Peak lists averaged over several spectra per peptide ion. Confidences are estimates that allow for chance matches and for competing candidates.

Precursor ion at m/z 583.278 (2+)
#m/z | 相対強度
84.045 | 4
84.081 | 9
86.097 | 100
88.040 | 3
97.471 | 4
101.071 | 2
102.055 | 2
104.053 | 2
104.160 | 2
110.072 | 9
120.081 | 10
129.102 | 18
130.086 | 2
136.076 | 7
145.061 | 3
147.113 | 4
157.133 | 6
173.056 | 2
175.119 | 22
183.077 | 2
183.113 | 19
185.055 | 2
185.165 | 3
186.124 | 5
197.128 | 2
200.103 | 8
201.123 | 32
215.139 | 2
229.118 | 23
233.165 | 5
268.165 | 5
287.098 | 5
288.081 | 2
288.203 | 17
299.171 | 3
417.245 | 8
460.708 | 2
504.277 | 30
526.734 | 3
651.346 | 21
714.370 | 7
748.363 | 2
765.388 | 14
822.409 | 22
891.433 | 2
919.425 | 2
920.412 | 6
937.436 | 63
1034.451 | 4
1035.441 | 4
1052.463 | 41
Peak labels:
175.12	y1 +R
288.20	y2 +L
417.25	y3 +E
504.28	y4 +S
651.35	y5 +F
765.39	y6 +N
822.41	y7 +G
937.44	y8 +N(+0.98)
1052.46	y9 +D
526.73	y9²⁺
229.12	b2 +LD
748.36	y6-NH3
919.43	y8-H2O
920.41	y8-NH3
460.71	y8-NH3²⁺
1034.45	y9-H2O
1035.44	y9-NH3
201.12	a2
145.06	N(+0.98)G-CO internal
173.06	N(+0.98)G internal
287.10	N(+0.98)GN internal
288.08	DN(+0.98)G internal
84.05	immonium E-H2O
86.10	immonium L/I
88.04	immonium D
102.06	immonium E
120.08	immonium F
Best match: LDN(+0.98)GNFSELR
Conf.: secure, 99%
Mods: deamidation on N3; Formula: C49H76N14O19; Calculated monoisotopic mass: 1164.5411 Da; Share of listed intensity explained: 77%; Backbone bonds with an ion: 9 of 9; From protein: Putative xanthine dehydrogenase FAD-binding subunit XdhB (xdhB, Q46800); Residues whose order the peaks leave open: none

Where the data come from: Source species: Escherichia coli. MS2 fragmentation method: HCD.